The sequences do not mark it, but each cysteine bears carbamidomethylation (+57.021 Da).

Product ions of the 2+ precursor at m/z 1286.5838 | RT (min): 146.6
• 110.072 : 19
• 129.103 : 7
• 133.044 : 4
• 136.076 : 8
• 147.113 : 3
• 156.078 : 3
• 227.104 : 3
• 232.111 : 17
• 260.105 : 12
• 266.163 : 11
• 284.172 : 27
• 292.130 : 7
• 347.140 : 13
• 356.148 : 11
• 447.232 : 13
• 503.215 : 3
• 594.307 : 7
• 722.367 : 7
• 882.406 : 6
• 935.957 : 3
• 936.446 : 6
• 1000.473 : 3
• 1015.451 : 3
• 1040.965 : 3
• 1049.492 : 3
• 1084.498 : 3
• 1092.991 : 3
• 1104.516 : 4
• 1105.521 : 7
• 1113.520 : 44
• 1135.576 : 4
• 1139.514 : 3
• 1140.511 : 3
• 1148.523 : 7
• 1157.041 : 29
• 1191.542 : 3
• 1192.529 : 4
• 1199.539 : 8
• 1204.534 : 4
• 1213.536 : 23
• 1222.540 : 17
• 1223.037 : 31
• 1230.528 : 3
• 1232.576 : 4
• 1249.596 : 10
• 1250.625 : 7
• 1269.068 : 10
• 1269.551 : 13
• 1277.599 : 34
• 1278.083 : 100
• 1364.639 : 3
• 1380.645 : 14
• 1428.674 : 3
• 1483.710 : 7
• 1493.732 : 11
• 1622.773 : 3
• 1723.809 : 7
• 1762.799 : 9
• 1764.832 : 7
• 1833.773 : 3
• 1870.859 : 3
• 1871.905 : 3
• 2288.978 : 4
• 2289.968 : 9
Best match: CVSPEEFTEIMNQREQFYHK, 0.99
Modified residues: only the fixed ones; Elemental formula: C112H166N30O36S2; Calculated mass: 2571.1522 Da; Error: +0.3 ppm; Organism: Homo sapiens; Residues the ladder does not order: C1-V2, P4-E5, Q13-E15
Peak identities: y1 147.113, y2 284.172, y3 447.232, y4 594.307, y5 722.367, y8 1135.576, y9 1249.596, y10 1380.645, y11 1493.732, y12 1622.773, y13 1723.809, y14 1870.859, y14(2+) 935.957, y15(2+) 1000.473, y17(2+) 1113.520, y18(2+) 1157.041, b2 260.105, b3 347.140, b10 1192.529, b18 2288.978, b19(2+) 1213.536, y1-18 129.103, y2-18 266.163, y9-17 1232.576, y17-18(2+) 1104.516, y18-17(2+) 1148.523, b15-17 1833.773, b19-18(2+) 1204.534, a1 133.044, a2 232.111, precursor-18(2+) 1277.599, precursor-17(2+) 1278.083, int PE 227.104, int PEE 356.148, int PEEF 503.215, imm H 110.072, imm Y 136.076, b18 13C 2289.968

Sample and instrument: Sample organism: Homo sapiens. The sample: method: Q Exactive, LC-MS/MS. The proteins underwent trypsin digestion. Acquired with HCD fragmentation.